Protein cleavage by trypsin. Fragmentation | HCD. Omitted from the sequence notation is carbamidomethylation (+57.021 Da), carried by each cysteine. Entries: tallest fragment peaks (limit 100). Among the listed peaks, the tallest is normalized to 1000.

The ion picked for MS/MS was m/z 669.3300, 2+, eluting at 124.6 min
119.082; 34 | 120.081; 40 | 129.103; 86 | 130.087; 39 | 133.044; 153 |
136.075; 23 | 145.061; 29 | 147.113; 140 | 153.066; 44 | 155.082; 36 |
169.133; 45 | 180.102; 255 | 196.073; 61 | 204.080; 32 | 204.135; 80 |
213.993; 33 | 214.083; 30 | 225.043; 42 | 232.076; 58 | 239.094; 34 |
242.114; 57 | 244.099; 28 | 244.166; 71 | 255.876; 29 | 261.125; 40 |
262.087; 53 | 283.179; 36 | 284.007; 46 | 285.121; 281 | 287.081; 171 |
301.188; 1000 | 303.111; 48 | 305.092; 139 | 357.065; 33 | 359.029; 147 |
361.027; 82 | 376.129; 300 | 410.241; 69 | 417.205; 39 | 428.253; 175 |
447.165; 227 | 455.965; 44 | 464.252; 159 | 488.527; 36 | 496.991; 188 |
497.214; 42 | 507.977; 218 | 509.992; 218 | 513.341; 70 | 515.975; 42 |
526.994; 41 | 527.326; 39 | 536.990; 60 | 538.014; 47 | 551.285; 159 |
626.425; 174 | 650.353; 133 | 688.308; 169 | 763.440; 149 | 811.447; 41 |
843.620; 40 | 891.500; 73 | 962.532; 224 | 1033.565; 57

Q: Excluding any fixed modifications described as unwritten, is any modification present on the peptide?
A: Reportable modification: yes; carbamylation on the N-terminus.

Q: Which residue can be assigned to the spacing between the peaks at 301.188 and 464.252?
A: The distance between the peaks is 163.064, which fits the residue mass of tyrosine (Y), 163.063.

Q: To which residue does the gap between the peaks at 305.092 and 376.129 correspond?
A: With a residue mass of 71.037, alanine (A) matches the gap of 71.037.

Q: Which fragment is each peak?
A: 129.103 is y1-18 | 130.087 is y1-17 | 133.044 is Imm-C(cam) | 136.075 is Imm-Y | 145.061 is b1 | 147.113 is y1 | 155.082 is internal-PG | 204.080 is internal-CA-28 | 204.135 is y2 | 232.076 is internal-CA | 261.125 is internal-YP | 283.179 is y3-18 | 287.081 is b2-18 | 301.188 is y3 | 303.111 is internal-CAA | 305.092 is b2 | 376.129 is b3 | 428.253 is internal-QLVS | 447.165 is b4 | 464.252 is y4 | 551.285 is y5 | 650.353 is y6 | 688.308 is b6 | 763.440 is y7 | 891.500 is y8 | 962.532 is y9 | 1033.565 is y10

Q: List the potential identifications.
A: (+43.01)-TCAAQLVSYPGK [confident, 99%]

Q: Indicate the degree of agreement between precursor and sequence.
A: The calculated m/z equals 669.3295; accordingly, the error equals +0.7 ppm.

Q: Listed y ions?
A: y1, y2, y3, y4, y5, y6, y7, y8, y9 and y10.

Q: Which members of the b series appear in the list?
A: b1, b2, b3, b4 and b6.